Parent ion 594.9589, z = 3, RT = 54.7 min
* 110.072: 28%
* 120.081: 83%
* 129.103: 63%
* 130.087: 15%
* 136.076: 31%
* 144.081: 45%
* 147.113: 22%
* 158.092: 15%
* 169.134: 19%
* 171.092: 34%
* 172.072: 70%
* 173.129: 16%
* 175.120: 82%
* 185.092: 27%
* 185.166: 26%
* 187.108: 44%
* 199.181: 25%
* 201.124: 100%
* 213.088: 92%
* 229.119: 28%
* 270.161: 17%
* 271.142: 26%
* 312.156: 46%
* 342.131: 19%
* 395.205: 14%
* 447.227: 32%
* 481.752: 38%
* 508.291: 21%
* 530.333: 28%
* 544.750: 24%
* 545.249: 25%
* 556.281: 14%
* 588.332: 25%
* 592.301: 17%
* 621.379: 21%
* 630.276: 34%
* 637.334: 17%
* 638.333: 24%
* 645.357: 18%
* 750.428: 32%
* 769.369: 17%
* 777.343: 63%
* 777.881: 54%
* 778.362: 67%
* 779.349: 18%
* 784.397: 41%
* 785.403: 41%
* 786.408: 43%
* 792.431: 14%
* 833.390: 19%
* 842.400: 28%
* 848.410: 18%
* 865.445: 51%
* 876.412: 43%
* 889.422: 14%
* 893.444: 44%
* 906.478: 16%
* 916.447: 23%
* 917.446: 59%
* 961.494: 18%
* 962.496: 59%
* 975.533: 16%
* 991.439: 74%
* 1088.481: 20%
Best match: VENQEGVVNFDEILR, carrying a sodium ion in place of a proton (+21.982 Da) at an undetermined site
Match confidence: 90%
Observed mass: 1781.855 Da
Peaks accounted for: 120.081 [immonium F]; 158.092 [y1-NH3]; 175.120 [y1]; 201.124 [a2]; 229.119 [b2]; 530.333 [y4]; 645.357 [y5]; 769.369 [y13-NH3++]; 777.881 [y13++]; 792.431 [y6]; 833.390 [y14-H2O++]; 842.400 [y14++]; 906.478 [y7]; 991.439 [b9]

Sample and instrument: Proteolysis: trypsin. Fragmentation was done with HCD.